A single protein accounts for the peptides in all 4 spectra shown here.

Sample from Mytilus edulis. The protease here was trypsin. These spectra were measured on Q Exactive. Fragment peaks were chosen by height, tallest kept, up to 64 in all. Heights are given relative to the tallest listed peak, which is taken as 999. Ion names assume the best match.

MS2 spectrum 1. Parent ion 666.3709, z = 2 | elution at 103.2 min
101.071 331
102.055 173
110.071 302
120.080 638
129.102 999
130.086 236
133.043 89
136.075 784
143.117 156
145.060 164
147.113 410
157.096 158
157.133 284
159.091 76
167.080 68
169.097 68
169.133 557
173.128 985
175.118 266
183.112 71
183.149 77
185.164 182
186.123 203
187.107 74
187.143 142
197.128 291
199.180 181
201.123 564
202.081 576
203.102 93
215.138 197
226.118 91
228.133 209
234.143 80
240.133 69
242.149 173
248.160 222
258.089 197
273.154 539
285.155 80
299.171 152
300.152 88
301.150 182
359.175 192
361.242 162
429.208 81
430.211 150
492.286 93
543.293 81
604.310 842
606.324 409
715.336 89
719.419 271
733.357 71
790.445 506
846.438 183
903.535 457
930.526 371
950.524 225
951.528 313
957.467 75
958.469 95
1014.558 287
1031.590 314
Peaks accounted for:
  129.10 y1-H2O
  202.08 b3
  273.15 a4
  790.45 y7
  903.54 y8
  147.11 y1
  606.32 y5
  101.07 immonium Q
  1031.59 y9
  1014.56 y9-NH3
  719.42 y6
  130.09 y1-NH3
  248.16 y2
  359.18 internal-LNM
  301.15 b4
  145.06 b2
  361.24 y3
  299.17 internal-ALN
  430.21 internal-ALNM
  492.29 y4
  429.21 b5
  285.16 internal-GVQ
Shortlist: {"SGGVQLALNMLTK": "secure, 99%"}

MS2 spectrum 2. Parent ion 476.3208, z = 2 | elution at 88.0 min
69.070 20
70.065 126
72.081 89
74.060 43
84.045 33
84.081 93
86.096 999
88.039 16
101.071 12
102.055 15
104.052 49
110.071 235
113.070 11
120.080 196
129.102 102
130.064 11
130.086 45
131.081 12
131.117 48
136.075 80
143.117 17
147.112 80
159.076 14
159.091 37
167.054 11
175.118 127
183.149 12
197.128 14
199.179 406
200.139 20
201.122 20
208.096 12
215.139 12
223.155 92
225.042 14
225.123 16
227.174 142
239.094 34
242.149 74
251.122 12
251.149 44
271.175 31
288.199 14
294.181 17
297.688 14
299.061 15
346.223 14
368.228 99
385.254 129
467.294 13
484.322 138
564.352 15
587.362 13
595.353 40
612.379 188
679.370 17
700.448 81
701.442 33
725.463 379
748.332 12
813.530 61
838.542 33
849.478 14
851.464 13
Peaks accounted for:
  86.10 immonium L/I
  199.18 a2
  725.46 y6
  612.38 y5
  227.17 b2
  484.32 y4
  385.25 y3
  175.12 y1
  70.07 immonium P
  368.23 y3-NH3
  72.08 immonium V
  242.15 internal-LQ
  595.35 y5-NH3
  84.05 immonium Q-NH3
  838.54 y7
  271.18 y2-NH3
  197.13 internal-VP
  288.20 y2
  467.29 y4-NH3
  101.07 immonium Q
Shortlist: {"LILQVPLR": "secure, 99%"}

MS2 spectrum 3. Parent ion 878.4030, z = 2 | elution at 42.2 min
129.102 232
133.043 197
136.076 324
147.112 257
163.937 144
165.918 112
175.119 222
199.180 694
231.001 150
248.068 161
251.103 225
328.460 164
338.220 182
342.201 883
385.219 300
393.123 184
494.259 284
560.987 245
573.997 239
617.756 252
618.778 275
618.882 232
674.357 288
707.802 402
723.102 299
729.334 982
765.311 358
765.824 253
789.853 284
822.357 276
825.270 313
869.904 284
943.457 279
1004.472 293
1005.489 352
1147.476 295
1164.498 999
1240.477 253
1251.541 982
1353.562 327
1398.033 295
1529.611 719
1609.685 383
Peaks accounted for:
  1164.50 y9
  1251.54 y10
  342.20 b3
  1529.61 y12
  199.18 a2
  707.80 y11(2+)
  1609.69 b13
  765.31 y12(2+)
  1353.56 b11
  136.08 immonium Y
  385.22 y3-H2O
  1147.48 y9-NH3
  1004.47 y8
  674.36 y5
  147.11 y1
  617.76 y10-NH3(2+)
  129.10 y1-H2O
  251.10 internal-YS
  133.04 immonium C(cam)
  248.07 internal-SC(cam)
Shortlist: {"ILDYSC(cam)SQDRDQQK": "secure, 99%"}

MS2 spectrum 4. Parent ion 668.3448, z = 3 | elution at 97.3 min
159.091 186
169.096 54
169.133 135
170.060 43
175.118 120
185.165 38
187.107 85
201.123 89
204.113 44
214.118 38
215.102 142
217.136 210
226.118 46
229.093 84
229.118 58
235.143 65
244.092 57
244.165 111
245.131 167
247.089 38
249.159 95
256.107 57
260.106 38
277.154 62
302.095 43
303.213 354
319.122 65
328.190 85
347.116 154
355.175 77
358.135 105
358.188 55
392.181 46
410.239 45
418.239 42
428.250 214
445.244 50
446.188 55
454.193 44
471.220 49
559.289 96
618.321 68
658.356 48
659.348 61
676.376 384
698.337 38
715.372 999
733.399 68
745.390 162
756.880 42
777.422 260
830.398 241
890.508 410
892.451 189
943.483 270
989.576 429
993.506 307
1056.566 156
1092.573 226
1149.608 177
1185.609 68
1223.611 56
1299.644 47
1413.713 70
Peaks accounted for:
  715.37 y6
  303.21 y2
  943.48 y8
  830.40 y7
  1056.57 y9
  215.10 b2
  175.12 y1
  358.14 internal-NNE
  187.11 a2
  328.19 b3
  1185.61 y10
  618.32 y5
  358.19 y6(2+)
  471.22 internal-NNEL
  1299.64 y11
  392.18 internal-DLY
  418.24 y3
  756.88 y13(2+)
Shortlist: {"VDLYVNNELLDPAEDKR": "probable, 90%"}
Likely interfering peptide: IMVTFSVMPSPK/2 at m/z 668.85, with y2 244.17, b2 245.13, y4 428.25, b4 445.24, y5 559.29, y6 658.36, y7 745.39, y8 892.45, y9 993.51, y10 1092.57, y11 1223.61

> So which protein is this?
ubiquitinyl hydrolase 1 (MEDL_16829, A0A8S3R4V8).